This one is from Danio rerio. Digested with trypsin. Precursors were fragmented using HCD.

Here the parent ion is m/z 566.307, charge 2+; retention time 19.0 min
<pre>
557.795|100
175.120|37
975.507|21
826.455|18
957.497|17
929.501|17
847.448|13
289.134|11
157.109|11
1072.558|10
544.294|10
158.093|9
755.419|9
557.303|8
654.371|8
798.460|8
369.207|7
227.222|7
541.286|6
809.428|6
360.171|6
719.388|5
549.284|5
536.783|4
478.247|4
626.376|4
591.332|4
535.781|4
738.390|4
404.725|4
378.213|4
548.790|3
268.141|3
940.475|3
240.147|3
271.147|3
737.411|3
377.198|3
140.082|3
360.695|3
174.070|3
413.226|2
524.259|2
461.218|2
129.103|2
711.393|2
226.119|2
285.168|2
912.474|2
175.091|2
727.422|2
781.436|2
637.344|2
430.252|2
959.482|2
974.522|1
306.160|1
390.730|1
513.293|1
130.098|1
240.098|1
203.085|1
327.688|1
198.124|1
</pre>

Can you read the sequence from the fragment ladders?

The precursor at m/z 566.307, charge 2+, has a neutral mass of 1130.599 Da.

y series, read from the C-terminus, beginning at water plus a proton (19.018):
y1 175.120: +156.102 = R
y2 306.160: +131.040 = M
y3 377.198: +71.038 = A
y4 478.247: +101.049 = T
y5 591.332: +113.085 = L/I
y6 719.388: +128.056 = Q
y7 847.448: +128.060 = Q
y8 975.507: +128.059 = Q
How far from the last y ion to MH+? 156.10 = R

b series, read from the N-terminus, beginning at a proton (1.007):
b2 285.168: +284.161 = possibly Q + R (order not shown)
b3 413.226: +128.058 = Q
b4 541.286: +128.060 = Q
b5 654.371: +113.085 = L/I
b6 755.419: +101.048 = T
b7 826.455: +71.036 = A
b8 957.497: +131.042 = M
End of the b ladder to MH+ - H2O: 156.10 = R

Record: peptide RQQQLTAMR, matched; mass 1130.598 Da, calculated. The masses do not tell L from I, so that choice is not read from the ladders.

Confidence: 0.99
Explained peaks:
mz,ion
157.11,y1-H2O
158.09,y1-NH3
175.09,AM-CO internal
175.12,y1
203.09,AM internal
268.14,b2-NH3
271.15,b4^2+
285.17,b2
289.13,y2-NH3
306.16,y2
327.69,b5^2+
360.17,y3-NH3
369.21,b6-H2O^2+
377.20,y3
378.21,b6^2+
404.73,b7-H2O^2+
413.23,b3
461.22,y4-NH3
478.25,y4
513.29,a4
524.26,b4-NH3
541.29,b4
557.30,precursor-H2O^2+
557.80,precursor-NH3^2+
591.33,y5
626.38,a5
637.34,b5-NH3
654.37,b5
719.39,y6
727.42,a6
737.41,b6-H2O
738.39,b6-NH3
755.42,b6
798.46,a7
809.43,b7-NH3
826.46,b7
847.45,y7
929.50,a8
940.48,b8-NH3
957.50,b8
975.51,y8